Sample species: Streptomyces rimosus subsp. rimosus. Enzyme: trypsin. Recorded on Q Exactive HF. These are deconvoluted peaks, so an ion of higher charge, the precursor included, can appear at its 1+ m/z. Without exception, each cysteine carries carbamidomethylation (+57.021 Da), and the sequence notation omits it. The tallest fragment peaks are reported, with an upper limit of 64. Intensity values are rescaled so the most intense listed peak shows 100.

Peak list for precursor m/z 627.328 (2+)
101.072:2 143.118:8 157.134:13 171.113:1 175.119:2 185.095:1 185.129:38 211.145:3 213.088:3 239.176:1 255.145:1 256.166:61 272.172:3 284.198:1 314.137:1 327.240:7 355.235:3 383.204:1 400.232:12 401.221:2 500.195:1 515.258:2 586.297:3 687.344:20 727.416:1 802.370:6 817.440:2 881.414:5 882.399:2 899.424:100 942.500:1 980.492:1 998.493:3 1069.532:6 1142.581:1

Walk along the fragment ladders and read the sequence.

The precursor sits at m/z 627.328 with charge 2+, so the neutral mass is 1252.641 Da.

y fragments, read from the C-terminus, starting with one water and one proton (19.018):
y1 175.119: +156.101 = R
y2 272.172: +97.053 = P
y3 400.232: +128.060 = Q
y4 515.258: +115.026 = D
y5 586.297: +71.039 = A
y6 687.344: +101.047 = T
y7 802.370: +115.026 = D
y8 899.424: +97.054 = P
y9 998.493: +99.069 = V
y10 1069.532: +71.039 = A
Subtract the last y ion from the whole peptide (MH+): 184.12 = a gap that could be A + L/I

From a start of one proton (1.007), the b ions read from the N-terminal end:
b2 185.129: +184.122 = a gap that could be A + L/I
b3 256.166: +71.037 = A
b4 355.235: +99.069 = V

What the steps support is {184.122}AVPDTADQPR; they leave the rest open.

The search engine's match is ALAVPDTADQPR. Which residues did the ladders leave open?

184.122: AL, 184.121 by calculation
Whole peptide: calculated 1252.641 Da, measured 1252.641.

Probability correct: 99%
Marked peaks: 101.072 = immonium Q, 143.118 = AV-CO internal, 157.134 = a2, 171.113 = AV internal, 175.119 = y1, 185.095 = PD-CO internal, 185.129 = b2, 213.088 = PD internal, 255.145 = y2-NH3, 256.166 = b3, 272.172 = y2, 284.198 = LAV internal, 314.137 = PDT internal, 327.240 = a4, 355.235 = b4, 383.204 = y3-NH3, 400.232 = y3, 515.258 = y4, 586.297 = y5, 687.344 = y6, 802.370 = y7, 881.414 = y8-H2O, 882.399 = y8-NH3, 899.424 = y8, 998.493 = y9, 1069.532 = y10